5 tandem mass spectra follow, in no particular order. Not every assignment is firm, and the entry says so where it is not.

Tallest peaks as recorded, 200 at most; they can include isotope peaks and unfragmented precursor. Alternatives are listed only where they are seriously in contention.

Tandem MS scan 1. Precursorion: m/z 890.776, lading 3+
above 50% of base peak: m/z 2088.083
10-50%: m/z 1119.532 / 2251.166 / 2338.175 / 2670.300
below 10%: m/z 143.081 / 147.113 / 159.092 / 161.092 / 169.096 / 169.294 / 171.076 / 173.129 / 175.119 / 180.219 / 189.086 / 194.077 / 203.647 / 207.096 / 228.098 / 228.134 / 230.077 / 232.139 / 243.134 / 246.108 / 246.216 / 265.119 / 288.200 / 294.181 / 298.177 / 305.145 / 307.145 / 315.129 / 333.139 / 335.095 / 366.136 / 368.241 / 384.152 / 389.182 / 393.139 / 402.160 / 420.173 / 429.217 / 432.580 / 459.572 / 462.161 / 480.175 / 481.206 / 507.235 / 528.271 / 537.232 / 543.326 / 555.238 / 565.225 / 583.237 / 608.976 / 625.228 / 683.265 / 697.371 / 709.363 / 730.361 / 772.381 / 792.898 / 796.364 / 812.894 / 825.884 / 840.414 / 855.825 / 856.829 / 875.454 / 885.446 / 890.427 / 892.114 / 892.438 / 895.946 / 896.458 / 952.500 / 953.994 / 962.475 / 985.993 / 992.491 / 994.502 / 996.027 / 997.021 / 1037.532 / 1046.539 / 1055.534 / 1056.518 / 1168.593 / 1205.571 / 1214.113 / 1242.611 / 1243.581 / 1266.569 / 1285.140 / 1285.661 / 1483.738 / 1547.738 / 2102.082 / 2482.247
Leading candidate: SSGTSYPDVLKC(cam)LK(cam)APILSDSSC(cam)K 20%; alternatively SSGTSYPDVLK(cam)C(cam)LKAPILSDSSC(cam)K 15%; alternatively another sequence or form 65%
Localization is not certain.
Peaks accounted for (best match):
147.113  y1
161.092  internal-TS-CO
169.096  internal-AP
171.076  internal-TS-H2O
189.086  internal-TS
228.098  internal-SGT-H2O
246.108  internal-SGT
305.145  a4
307.145  y2
315.129  b4-H2O
333.139  b4
402.160  b5-H2O
420.173  b5
481.206  y4
555.238  a6
565.225  b6-H2O
583.237  b6
683.265  y6
996.027  y17²⁺
2088.083  y18
2251.166  y19
2338.175  y20
2670.300  parent

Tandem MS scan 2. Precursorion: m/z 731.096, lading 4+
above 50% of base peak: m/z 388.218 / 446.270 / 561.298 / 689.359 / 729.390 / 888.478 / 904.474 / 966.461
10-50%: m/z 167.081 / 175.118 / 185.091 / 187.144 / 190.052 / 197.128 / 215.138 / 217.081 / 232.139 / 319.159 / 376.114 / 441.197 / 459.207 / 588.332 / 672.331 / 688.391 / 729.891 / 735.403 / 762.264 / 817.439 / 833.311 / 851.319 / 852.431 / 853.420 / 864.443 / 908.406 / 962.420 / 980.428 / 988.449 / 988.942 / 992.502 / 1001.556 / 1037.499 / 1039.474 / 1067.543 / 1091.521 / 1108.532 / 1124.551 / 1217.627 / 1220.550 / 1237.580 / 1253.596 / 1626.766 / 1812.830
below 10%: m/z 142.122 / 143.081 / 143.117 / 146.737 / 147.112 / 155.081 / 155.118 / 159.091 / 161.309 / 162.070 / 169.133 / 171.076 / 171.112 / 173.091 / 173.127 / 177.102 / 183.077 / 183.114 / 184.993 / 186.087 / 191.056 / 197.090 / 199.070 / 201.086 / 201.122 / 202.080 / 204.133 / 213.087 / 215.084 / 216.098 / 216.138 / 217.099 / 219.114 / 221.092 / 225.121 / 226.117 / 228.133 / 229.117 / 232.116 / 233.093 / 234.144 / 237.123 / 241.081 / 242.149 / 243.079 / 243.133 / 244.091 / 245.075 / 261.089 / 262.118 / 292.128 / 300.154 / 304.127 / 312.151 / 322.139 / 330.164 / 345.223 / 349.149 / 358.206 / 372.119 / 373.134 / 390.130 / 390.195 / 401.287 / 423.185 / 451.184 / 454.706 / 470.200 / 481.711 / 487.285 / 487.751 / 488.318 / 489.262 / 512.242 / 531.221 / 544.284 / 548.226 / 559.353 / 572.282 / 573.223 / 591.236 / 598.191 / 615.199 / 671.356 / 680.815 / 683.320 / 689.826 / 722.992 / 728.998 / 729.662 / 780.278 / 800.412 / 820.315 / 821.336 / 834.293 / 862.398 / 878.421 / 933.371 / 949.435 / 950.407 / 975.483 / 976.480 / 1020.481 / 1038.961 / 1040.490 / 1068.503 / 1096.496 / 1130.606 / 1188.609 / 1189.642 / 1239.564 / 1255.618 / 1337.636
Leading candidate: HPSPQSPDRGVPGHSMEGYSEEASLLR picked at isotope +1 90%
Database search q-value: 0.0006
Organism: Homo sapiens
Stretches of unproven order: H1-P12, G13-M16
Peaks accounted for:
175.118  y1
401.287  y3
488.318  y4
559.353  y5
688.391  y6
800.412  y7-NH3
817.439  y7
904.474  y8
1067.543  y9
1124.551  y10
1253.596  y11
1255.618  b12

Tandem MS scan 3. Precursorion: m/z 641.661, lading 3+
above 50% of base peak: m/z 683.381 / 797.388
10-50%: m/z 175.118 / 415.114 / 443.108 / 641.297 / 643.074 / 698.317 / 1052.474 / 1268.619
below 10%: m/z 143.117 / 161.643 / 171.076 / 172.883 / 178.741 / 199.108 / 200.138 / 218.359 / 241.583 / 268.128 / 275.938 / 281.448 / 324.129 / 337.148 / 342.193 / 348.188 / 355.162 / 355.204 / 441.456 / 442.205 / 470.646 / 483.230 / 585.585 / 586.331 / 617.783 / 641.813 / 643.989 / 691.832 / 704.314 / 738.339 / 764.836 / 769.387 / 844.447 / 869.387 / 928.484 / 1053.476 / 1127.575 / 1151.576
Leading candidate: RGPGN(deam)SQVPTSSAPAATPAR 85%; alternatively another sequence or form 15%
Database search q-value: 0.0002
Organism: Homo sapiens
Stretches of unproven order: R1-N5, S6-Q7, P9-T10, S11-A13, A15-A19
Peaks accounted for:
175.118  y1
199.108  internal-PT
342.193  y7²⁺
483.230  b5
586.331  y6
683.381  y7
698.317  b7
769.387  y16-H2O²⁺
797.388  b8
928.484  y10

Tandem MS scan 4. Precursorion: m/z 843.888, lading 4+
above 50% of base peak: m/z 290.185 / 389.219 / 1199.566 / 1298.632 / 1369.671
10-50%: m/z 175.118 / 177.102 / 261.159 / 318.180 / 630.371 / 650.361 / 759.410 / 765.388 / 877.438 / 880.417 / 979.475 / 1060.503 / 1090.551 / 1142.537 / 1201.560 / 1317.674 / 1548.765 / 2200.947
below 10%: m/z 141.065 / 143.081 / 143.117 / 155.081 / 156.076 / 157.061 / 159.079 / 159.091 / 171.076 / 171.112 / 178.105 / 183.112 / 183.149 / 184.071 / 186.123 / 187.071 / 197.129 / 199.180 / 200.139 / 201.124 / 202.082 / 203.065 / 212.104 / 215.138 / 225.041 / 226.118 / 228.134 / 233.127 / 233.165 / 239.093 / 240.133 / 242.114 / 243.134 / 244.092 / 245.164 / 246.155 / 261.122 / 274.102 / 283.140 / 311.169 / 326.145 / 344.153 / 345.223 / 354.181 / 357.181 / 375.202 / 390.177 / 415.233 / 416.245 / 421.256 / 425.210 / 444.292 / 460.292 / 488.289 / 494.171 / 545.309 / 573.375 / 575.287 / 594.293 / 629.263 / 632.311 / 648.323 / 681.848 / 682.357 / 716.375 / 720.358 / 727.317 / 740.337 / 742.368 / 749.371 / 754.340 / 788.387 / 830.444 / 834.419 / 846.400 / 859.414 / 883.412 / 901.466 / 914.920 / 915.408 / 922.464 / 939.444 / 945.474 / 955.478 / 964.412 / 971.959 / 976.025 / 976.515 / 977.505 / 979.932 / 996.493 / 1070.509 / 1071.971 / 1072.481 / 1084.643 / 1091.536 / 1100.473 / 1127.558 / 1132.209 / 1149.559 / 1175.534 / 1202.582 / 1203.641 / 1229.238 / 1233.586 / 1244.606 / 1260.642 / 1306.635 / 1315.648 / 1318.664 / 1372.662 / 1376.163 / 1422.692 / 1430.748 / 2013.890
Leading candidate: (cam)-GGAFEGTLHGPFGHGYGEGAGEGIDDAEWVVAR 30%; alternatively another sequence or form 70%
Peaks accounted for:
159.091  immonium W
175.118  y1
246.155  y2
345.223  y3
390.177  b4
444.292  y4
630.371  y5
740.337  b15²⁺
759.410  y6
830.444  y7
945.474  y8
1060.503  y9
1071.971  b22²⁺
1072.481  b22²⁺ isotope
1100.473  b23²⁺
2013.890  b21

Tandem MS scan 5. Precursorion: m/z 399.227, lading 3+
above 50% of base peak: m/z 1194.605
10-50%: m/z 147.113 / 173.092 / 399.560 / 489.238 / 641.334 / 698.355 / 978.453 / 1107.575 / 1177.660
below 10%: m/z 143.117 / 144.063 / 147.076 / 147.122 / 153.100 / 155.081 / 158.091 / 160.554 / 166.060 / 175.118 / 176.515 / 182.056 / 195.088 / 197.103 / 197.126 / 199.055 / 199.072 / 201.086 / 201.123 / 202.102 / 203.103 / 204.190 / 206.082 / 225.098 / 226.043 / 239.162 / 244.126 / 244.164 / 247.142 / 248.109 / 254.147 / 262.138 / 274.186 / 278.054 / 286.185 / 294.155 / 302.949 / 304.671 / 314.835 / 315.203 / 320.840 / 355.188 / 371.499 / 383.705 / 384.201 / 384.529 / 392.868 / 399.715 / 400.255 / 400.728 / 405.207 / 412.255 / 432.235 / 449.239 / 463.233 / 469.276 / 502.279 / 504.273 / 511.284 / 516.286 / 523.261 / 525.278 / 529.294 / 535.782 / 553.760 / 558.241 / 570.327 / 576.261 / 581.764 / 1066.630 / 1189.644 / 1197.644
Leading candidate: EK(me)EKPTGPPAK 30%; alternatively another sequence or form 70%
Peaks accounted for:
147.113  y1
201.123  y2-NH3
244.164  a2
254.147  b2-H2O
304.671  b5-H2O²⁺
315.203  y3
383.705  b7-H2O²⁺
384.201  b7-NH3²⁺
412.255  y4
432.235  b8-H2O²⁺
469.276  y5
511.284  b4-H2O
516.286  b10-H2O²⁺
525.278  b10²⁺
529.294  b4
570.327  y6
1066.630  y10

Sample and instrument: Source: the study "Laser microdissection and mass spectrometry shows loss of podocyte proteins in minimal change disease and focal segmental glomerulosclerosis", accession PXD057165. Derived from Homo sapiens. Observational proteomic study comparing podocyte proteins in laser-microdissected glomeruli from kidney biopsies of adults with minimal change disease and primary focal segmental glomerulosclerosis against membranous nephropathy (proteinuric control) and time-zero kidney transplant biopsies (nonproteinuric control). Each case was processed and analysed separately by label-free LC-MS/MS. Peptides were produced with trypsin as the protease. The spectra were recorded on Q Exactive.